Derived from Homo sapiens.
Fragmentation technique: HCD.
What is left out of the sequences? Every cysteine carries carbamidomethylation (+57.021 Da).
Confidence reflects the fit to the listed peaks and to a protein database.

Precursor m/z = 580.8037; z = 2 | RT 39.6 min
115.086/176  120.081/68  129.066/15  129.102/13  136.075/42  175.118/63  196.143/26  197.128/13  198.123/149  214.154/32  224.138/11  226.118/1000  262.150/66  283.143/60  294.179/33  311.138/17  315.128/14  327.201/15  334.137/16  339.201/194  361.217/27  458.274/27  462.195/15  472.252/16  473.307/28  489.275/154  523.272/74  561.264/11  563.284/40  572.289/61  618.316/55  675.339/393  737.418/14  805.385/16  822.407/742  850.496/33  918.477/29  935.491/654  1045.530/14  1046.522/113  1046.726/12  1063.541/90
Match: PQIFGEQVSR, near certain
PTMs: none; Formula: C51H81N15O16; Calculated monoisotopic mass: 1159.5986 Da; Precursor error: -4.9 ppm; Share of listed intensity explained: 86%; Organism: Homo sapiens; Observed mass: 1159.593 Da
Matched peaks: y1+ (175.118), y2+ (262.150), y3+ (361.217), y4+ (489.275), y5+ (618.316), y6+ (675.339), y7+ (822.407), y8+ (935.491), y9+ (1063.541), b2+ (226.118), b3+ (339.201), y4-NH3+ (472.252), y7-NH3+ (805.385), y9-H2O+ (1045.530), y9-NH3+ (1046.522), y9-H2O++ (523.272), a2+ (198.123), parent-NH3++ (572.289), internal GEQ (315.128), internal FGE (334.137), internal FGEQ (462.195), immonium F (120.081)